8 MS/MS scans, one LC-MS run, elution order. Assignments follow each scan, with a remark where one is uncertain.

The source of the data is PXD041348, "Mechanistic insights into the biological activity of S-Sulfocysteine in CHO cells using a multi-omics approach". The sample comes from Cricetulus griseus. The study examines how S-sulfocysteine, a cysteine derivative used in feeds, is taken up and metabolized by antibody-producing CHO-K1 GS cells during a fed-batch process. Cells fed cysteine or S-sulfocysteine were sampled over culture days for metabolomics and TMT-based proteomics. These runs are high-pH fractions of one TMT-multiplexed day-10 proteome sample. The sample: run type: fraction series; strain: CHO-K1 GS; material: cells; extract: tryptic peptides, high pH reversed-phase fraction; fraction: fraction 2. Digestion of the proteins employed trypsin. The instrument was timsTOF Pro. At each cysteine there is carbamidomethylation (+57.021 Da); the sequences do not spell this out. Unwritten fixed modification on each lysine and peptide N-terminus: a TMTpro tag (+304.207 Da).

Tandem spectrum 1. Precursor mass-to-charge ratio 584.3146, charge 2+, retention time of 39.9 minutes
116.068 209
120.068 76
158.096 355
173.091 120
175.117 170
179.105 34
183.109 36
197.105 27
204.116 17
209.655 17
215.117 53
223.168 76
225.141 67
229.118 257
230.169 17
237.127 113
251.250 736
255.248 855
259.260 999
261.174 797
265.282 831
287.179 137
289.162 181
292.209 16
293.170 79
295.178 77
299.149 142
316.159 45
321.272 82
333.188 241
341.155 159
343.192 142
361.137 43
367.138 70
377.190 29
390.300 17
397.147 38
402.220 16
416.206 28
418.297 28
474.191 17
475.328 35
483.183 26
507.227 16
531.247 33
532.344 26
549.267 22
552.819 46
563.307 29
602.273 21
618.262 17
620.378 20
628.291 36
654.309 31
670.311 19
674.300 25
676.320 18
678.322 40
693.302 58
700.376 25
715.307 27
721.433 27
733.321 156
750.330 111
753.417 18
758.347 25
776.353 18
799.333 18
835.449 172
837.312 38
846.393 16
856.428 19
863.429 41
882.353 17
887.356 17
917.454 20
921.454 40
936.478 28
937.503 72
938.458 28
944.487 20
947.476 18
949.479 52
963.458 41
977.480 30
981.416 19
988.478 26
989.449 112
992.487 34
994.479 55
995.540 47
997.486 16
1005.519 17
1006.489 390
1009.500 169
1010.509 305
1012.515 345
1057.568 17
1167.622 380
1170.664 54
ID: IGGSTDTGR [probable]
Mods: only the fixed ones; Molecular formula: C41[13C]7H83N13[15N]2O18; Matched intensity: 14%; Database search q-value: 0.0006
Fragment annotation:
y1: 175.117
y3: 333.188
y5: 549.267
y8: 750.330
b1: 418.297
b2: 475.328
b3: 532.344
b6: 835.449
b7: 936.478
y2-NH3: 215.117
y3-NH3: 316.159
y5-H2O: 531.247
y8-NH3: 733.321
a1: 390.300
precursor: 1167.622

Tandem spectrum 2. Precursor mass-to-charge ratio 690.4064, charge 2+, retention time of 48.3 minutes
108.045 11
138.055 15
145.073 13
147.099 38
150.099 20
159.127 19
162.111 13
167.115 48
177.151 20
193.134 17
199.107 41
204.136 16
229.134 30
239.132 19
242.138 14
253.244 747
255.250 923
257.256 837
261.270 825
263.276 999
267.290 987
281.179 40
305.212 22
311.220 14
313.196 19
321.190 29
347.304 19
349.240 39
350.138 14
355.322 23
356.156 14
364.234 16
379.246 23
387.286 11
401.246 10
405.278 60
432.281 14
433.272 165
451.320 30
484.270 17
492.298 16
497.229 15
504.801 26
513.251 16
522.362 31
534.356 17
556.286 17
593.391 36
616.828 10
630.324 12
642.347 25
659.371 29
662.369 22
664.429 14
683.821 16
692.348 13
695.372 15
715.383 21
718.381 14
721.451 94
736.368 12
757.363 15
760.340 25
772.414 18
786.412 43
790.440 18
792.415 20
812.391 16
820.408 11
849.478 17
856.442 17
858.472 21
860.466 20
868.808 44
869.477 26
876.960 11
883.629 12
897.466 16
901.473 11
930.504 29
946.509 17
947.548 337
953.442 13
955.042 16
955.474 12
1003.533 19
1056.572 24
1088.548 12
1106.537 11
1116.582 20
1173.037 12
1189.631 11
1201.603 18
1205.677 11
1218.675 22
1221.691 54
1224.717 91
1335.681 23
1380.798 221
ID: QPEGAAAK [probable]
Mods: only the fixed ones; Molecular formula: C48[13C]14H104N12[15N]4O18; Matched intensity: 11%; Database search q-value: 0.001
Fragment annotation:
y1: 451.320
y2: 522.362
y3: 593.391
y4: 664.429
y5: 721.451
y7: 947.548
b1: 433.272
b3: 659.371
b6: 858.472
y7-NH3: 930.504
b3-NH3: 642.347
a1: 405.278
cleaved tag: 305.212

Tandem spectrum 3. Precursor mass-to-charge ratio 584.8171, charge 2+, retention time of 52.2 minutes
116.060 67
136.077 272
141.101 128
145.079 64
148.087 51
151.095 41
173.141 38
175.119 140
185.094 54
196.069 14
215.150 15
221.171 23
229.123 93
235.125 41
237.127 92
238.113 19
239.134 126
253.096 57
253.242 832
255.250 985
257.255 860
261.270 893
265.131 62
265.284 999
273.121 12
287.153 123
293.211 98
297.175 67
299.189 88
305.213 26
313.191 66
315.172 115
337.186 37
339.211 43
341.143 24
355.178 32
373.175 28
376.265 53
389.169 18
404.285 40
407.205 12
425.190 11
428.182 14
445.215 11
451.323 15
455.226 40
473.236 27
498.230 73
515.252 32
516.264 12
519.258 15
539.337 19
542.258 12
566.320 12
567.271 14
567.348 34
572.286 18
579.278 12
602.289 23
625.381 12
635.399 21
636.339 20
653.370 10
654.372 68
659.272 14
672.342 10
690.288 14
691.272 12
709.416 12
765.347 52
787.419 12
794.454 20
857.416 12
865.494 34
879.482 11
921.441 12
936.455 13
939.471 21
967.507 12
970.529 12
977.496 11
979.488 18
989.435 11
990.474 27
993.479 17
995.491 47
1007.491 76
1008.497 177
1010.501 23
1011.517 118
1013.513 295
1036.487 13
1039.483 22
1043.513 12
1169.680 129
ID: VYSPAGDR [probable]
Mods: only the fixed ones; Molecular formula: C45[13C]7H82N12[15N]2O16; Matched intensity: 9%; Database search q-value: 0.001
Fragment annotation:
y1: 175.119
y5: 515.252
y6: 602.289
y7: 765.347
b1: 404.285
b2: 567.348
b3: 654.372
b6: 879.482
y2-NH3: 273.121
y5-NH3: 498.230
Y immonium: 136.077
cleaved tag: 305.213

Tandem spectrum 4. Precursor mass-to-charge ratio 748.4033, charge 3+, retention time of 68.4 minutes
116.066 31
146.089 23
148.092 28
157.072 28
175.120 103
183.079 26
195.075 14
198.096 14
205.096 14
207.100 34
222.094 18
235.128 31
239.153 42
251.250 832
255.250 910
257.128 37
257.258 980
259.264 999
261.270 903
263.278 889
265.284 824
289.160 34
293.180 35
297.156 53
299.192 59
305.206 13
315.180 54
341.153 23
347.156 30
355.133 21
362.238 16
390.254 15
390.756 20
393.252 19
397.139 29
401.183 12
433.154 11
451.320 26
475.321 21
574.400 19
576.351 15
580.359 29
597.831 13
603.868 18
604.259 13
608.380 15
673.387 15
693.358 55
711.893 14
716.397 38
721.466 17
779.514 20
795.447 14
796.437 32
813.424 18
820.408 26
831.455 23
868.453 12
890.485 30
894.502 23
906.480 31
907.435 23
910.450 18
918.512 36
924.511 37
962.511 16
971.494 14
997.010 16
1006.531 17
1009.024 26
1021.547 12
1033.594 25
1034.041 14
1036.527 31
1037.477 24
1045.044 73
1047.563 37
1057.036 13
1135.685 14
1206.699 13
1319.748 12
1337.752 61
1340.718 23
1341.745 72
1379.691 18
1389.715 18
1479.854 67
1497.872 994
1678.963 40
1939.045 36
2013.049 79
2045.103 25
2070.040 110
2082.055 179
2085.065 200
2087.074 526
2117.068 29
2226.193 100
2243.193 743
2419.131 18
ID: EMQQSEAQIDTAKR [probable]
Mods: only the fixed ones; Molecular formula: C81[13C]14H161N23[15N]4O32S; Matched intensity: 9%; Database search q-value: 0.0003
Fragment annotation:
y1: 175.120
y4: 779.514
y4++: 390.254
y7: 1135.685
y8: 1206.699
y8++: 603.868
y10++: 711.893
b3: 693.358
b6: 1037.477
y12-NH3++: 831.455
precursor: 2243.193

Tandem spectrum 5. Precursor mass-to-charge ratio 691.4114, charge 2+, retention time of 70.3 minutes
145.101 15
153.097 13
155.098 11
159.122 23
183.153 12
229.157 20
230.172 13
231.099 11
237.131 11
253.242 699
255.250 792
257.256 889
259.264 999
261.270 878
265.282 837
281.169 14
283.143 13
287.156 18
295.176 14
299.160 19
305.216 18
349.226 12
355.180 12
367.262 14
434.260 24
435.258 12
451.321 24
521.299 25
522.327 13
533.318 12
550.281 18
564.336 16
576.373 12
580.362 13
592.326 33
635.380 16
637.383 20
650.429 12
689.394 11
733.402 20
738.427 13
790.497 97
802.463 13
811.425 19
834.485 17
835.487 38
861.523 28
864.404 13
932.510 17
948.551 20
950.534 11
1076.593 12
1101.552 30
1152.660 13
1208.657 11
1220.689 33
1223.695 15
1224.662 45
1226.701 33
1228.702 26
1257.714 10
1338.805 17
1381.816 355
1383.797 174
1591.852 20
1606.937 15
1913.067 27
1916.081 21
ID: ESAPLEK [probable]
Mods: only the fixed ones; Molecular formula: C49[13C]14H106N10[15N]4O19; Matched intensity: 9%; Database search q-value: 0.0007
Fragment annotation:
y1: 451.321
y2: 580.362
y4: 790.497
y5: 861.523
b1: 434.260
b3: 592.326
b5: 802.463
a3: 564.336
precursor: 1381.816
cleaved tag: 305.216

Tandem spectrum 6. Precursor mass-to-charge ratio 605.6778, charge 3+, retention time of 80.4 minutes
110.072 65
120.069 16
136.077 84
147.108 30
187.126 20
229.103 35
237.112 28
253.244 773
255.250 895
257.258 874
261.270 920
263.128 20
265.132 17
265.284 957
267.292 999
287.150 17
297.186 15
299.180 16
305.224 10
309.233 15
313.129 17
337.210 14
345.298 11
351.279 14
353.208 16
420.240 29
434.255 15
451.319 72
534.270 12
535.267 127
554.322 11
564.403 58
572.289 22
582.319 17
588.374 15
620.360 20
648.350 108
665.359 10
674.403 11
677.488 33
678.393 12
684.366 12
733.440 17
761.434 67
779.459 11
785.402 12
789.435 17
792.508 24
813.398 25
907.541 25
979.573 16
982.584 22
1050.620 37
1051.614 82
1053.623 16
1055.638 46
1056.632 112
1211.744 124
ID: ESYEVTLTHK [uncertain]
Fragment annotation:
y1: 451.319
y2: 588.374
b1: 434.255
b3: 684.366
b4: 813.398
a4: 785.402
H immonium: 110.072
Y immonium: 136.077

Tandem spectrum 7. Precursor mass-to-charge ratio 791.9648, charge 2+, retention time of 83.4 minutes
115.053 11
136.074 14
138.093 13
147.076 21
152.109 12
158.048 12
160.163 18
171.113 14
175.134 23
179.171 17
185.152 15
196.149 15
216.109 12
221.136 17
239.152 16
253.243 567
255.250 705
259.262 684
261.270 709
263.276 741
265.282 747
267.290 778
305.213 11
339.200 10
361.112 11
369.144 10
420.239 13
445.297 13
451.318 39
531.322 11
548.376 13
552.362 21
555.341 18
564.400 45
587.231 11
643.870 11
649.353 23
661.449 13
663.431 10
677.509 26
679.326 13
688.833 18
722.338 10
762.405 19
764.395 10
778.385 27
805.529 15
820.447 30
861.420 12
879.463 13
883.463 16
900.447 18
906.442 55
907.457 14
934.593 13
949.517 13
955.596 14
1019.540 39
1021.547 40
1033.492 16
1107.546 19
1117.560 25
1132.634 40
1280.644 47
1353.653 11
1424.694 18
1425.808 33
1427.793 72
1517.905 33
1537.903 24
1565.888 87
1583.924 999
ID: DTQEQLLK [probable]
Mods: only the fixed ones; Molecular formula: C57[13C]14H121N13[15N]4O22; Matched intensity: 4%; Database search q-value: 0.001
Fragment annotation:
y1: 451.318
y2: 564.400
y5: 934.593
b1: 420.239
b3: 649.353
b4: 778.385
b5: 906.442
b6: 1019.540
b7: 1132.634
cleaved tag: 305.213

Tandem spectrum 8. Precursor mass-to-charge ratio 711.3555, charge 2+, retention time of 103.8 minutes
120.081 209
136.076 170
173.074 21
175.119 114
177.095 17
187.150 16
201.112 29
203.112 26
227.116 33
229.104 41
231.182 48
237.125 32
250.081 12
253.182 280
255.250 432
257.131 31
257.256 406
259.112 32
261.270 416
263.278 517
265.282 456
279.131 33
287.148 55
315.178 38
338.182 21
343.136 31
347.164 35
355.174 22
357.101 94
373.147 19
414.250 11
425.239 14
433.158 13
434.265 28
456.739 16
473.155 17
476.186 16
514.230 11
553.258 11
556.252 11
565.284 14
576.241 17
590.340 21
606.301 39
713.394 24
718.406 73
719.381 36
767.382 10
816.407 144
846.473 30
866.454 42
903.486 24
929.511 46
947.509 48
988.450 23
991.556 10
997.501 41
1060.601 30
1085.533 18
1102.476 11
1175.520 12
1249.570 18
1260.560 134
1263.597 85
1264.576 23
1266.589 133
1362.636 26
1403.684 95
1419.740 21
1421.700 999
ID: EGDLFMSYR [probable]
Mods: only the fixed ones; Molecular formula: C57[13C]7H97N13[15N]2O19S; Matched intensity: 31%; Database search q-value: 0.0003
Fragment annotation:
y1: 175.119
y2: 338.182
y4: 556.252
y6: 816.407
y8: 988.450
b1: 434.265
b3: 606.301
b4: 719.381
b5: 866.454
b6: 997.501
precursor: 1421.700
F immonium: 120.081
Y immonium: 136.076